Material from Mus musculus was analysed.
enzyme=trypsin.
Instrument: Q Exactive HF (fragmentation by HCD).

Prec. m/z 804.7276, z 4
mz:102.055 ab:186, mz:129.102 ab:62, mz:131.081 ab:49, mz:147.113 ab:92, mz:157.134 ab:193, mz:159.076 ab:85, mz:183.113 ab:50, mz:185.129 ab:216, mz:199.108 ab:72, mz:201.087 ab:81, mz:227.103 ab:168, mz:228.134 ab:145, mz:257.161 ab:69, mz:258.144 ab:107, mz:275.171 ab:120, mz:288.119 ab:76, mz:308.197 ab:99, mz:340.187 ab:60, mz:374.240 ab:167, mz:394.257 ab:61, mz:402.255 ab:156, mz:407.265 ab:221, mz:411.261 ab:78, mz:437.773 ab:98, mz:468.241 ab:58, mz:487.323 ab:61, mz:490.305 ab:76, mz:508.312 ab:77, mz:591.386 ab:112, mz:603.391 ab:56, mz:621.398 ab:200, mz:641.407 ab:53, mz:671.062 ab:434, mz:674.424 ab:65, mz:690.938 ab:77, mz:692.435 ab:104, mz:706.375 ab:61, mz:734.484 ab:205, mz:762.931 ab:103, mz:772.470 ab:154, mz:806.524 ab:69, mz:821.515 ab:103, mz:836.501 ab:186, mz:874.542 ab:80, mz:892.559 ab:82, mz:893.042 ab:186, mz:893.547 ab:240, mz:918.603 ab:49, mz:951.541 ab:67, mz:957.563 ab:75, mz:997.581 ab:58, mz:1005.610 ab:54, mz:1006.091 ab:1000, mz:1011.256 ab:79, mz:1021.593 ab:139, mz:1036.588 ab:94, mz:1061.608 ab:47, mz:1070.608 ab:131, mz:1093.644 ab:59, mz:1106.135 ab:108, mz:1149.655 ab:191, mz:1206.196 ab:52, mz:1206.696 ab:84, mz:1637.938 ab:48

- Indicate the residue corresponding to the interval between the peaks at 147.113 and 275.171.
  Subtraction gives 128.058, which matches the residue mass of glutamine (Q) (128.059).

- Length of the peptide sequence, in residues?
  It has 29 residues.

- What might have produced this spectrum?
  LAPPLVTLLSAEPELQYVALRNINLIVQK
Match confidence: 0.99
Other possibilities: nothing close

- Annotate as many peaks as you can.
  - 102.06: E immonium
- 129.10: y1-H2O
- 131.08: int SA-CO
- 147.11: y1
- 157.13: a2
- 159.08: int SA
- 185.13: b2
- 199.11: int EP-CO
- 201.09: int AE
- 227.10: int EP
- 228.13: int NI
- 257.16: y2-H2O
- 258.14: y2-NH3
- 275.17: y2
- 288.12: int SAE
- 308.20: int PPL
- 340.19: int PEL
- 374.24: y3
- 407.27: int PPLV
- 411.26: int PLVT
- 487.32: y4
- 508.31: int PPLVT
- 591.39: b6
- 621.40: int PPLVTL
- 641.41: y11++
- 671.06: y17+++
- 674.42: b7-H2O
- 690.94: y12++
- 692.44: b7
- 772.47: y13++
- 836.50: y14++
- 893.04: y15++
- 893.55: y15++ 13C
- 918.60: b9
- 957.56: y16++
- 997.58: y17-NH3++
- 1006.09: y17++
- 1011.26: y27+++
- 1061.61: y18-H2O++
- 1070.61: y18++
- 1106.14: y19++
- 1149.66: y20++
- 1206.20: y21++
- 1206.70: y21++ 13C

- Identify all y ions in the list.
  y1, y2, y3, y4, y11, y12, y13, y14, y15, y16, y17, y18, y19, y20, y21 and y27.